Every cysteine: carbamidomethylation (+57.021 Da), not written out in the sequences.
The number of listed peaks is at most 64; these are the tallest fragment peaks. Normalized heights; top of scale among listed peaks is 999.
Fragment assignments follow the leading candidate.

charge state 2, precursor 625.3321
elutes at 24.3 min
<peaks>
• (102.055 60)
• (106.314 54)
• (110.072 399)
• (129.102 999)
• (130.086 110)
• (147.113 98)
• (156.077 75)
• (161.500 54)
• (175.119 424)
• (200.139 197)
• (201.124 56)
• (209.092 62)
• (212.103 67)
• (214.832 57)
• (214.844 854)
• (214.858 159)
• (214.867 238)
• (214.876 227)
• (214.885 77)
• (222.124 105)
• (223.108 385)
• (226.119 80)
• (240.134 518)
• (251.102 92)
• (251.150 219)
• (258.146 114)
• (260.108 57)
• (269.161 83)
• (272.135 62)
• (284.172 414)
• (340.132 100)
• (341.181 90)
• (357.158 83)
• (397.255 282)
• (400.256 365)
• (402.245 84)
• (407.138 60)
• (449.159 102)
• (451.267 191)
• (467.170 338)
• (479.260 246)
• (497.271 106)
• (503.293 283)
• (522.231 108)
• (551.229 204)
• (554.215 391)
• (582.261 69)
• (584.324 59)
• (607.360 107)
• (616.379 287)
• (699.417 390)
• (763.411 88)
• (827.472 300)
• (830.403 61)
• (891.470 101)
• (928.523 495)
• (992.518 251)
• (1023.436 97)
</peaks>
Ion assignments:
m/z 102.06: a1
m/z 175.12: y1
m/z 240.13: b2-H2O
m/z 258.15: b2
m/z 272.14: y2-NH3
m/z 341.18: b3-H2O
m/z 402.25: y3
m/z 503.29: y4
m/z 616.38: y5
m/z 699.42: y6-CH4SO
m/z 763.41: y6
m/z 827.47: y7-CH4SO
m/z 830.40: b7-H2O
m/z 891.47: y7
m/z 928.52: y8-CH4SO
m/z 992.52: y8
What it could be: {"EKTQM[Oxidation]ITINR": 0.99}
Molecular formula: C51H92N16O18S
Error: +0.0 ppm
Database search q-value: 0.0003
Source protein: Cell division cycle and apoptosis regulator protein 1 (CCAR1, Q8IX12)
Organism: Homo sapiens
Precursor neutral mass: 1248.650 Da

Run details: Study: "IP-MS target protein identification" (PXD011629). The proteins were cleaved with trypsin. Ion dissociation was performed by HCD.